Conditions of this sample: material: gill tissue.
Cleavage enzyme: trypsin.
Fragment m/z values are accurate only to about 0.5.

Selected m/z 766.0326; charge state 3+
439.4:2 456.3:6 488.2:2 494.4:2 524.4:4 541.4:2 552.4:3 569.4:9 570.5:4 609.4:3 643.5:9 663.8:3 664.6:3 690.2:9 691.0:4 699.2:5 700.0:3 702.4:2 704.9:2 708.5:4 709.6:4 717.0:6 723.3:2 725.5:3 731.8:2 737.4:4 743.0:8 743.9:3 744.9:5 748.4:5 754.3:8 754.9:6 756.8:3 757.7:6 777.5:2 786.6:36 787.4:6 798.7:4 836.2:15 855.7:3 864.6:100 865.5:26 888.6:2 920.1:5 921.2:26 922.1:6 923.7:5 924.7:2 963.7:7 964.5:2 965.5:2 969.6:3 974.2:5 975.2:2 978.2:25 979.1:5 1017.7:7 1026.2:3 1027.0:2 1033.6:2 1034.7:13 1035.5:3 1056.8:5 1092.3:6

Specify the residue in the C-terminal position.
Arginine, R.

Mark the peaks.
b4 456.3
y4 494.4
b5 569.4
b5 isotope 570.5
y20^3 or y13-H2O^2 690.2
b7 725.5
y14^2 743.0
y15^2 786.6
y16^2 836.2
y17^2 864.6
y18^2 921.2
y19^2 978.2
y20^2 1034.7

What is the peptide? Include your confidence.
LDLNLGVSSAGEHGSYSDAFTR [0.99]

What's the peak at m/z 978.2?
The peak at m/z 978.2 is the ion y19^2, which here means the last 19 residues (NLGVSSAGEHGSYSDAFTR), charge 2+.

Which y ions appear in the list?
y4, y14, y15, y16, y17, y18, y19 and y20.